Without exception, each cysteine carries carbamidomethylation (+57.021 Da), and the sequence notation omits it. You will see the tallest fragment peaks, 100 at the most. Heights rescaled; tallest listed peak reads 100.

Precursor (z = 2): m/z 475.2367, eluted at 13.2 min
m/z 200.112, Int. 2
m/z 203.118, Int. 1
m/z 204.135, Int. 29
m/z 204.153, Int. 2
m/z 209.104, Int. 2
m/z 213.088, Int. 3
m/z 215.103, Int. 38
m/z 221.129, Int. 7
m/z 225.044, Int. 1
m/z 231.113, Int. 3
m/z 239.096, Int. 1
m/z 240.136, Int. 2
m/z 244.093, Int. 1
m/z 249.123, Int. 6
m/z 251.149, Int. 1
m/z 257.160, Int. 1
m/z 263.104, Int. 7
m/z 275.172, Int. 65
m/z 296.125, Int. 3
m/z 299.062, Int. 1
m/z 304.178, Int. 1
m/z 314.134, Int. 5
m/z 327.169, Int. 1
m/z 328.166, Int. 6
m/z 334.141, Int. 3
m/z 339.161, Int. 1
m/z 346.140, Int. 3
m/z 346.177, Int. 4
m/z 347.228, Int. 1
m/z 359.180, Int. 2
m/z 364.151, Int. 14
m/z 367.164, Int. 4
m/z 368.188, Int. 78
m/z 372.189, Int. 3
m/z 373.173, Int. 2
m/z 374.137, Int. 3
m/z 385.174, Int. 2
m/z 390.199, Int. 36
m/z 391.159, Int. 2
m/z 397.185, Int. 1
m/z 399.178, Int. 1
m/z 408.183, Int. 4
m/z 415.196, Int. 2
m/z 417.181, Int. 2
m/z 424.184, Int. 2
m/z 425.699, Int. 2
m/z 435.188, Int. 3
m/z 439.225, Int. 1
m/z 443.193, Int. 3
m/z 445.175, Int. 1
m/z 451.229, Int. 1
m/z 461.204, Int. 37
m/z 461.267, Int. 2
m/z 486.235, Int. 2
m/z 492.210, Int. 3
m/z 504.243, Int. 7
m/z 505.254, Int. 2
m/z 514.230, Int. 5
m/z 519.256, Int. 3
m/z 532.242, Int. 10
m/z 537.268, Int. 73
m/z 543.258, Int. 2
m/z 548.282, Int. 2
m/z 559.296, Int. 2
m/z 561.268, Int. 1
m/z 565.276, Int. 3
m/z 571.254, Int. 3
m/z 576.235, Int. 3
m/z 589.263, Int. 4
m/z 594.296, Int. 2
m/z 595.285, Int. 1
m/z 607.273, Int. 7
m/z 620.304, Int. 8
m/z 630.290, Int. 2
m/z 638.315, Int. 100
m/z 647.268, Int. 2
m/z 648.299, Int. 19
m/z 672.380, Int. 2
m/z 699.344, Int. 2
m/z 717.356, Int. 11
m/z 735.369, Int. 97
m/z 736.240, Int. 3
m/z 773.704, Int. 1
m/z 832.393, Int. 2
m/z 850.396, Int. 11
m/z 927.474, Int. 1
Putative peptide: VDPTFDAGK (prob. 99%)
Modified residues: none
Cleavages seen: 7 of 8
Protein's organism: Galleria mellonella
Neutral mass: 948.459 Da
Peak identities:
204.135 → y2
213.088 → int DP
215.103 → b2
221.129 → int TF-CO
231.113 → int TF-H2O
244.093 → int DAG
249.123 → int TF
257.160 → y3-H2O
263.104 → int FD
275.172 → y3
296.125 → int DPT-H2O
314.134 → int DPT
328.166 → int PTF-H2O
334.141 → int FDA
346.140 → int TFD-H2O
346.177 → int PTF
359.180 → y7-H2O(2+)
364.151 → int TFD
368.188 → y7(2+)
372.189 → y4-H2O
373.173 → y4-NH3
390.199 → y4
425.699 → y8(2+)
435.188 → int TFDA
461.204 → int DPTF
519.256 → y5-H2O
532.242 → int PTFDA
537.268 → y5
589.263 → int PTFDAG
620.304 → y6-H2O
638.315 → y6
717.356 → y7-H2O
735.369 → y7
832.393 → y8-H2O
850.396 → y8

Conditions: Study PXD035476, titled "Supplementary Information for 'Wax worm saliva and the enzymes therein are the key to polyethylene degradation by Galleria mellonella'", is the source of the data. The sample was obtained from Galleria mellonella. Sample conditions: material: saliva; time: larva; medium: beeswax. Peptides were produced with trypsin as the protease. Mass spectrometer: Q Exactive HF.